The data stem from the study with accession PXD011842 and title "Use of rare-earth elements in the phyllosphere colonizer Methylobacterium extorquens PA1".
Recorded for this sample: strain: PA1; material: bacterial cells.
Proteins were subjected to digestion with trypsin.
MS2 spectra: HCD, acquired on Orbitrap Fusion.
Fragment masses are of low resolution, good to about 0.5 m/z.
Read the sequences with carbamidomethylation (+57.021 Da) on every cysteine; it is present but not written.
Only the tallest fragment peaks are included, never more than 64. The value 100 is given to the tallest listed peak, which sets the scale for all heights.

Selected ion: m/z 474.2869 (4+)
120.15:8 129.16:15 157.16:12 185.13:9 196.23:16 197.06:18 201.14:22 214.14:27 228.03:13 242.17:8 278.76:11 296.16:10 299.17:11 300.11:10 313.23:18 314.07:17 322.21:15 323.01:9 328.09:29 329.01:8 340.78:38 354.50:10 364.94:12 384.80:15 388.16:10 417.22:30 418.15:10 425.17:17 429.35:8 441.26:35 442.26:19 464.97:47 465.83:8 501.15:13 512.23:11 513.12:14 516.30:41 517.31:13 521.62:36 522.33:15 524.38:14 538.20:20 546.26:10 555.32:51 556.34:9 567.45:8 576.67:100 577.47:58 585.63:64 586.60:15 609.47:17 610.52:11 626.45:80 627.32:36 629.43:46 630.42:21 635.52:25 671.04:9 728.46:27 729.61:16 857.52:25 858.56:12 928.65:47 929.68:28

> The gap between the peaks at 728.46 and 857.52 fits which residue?
The gap amounts to 129.06; the matching residue is glutamate (E) at residue mass 129.04.

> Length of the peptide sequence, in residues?
18 residues.

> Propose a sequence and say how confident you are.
{"KGAALNAVQIAEVLVNRK": 0.99}

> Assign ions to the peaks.
129.16 [b3++ or y1-H2O] | 328.09 [b4] | 364.94 [y6++] | 417.22 [y3] | 418.15 [y3 M+1] | 429.35 [y7++] | 441.26 [b5] | 464.97 [y8++] | 516.30 [y4] | 517.31 [y4 M+1] | 521.62 [y9++] | 555.32 [b6] | 556.34 [b6 M+1] | 585.63 [y10++] | 626.45 [b7] | 627.32 [b7 M+1] | 629.43 [y5] | 630.42 [y5 M+1] | 728.46 [y6] | 729.61 [y6 M+1] | 857.52 [y7] | 858.56 [y7 M+1] | 928.65 [y8] | 929.68 [y8 M+1]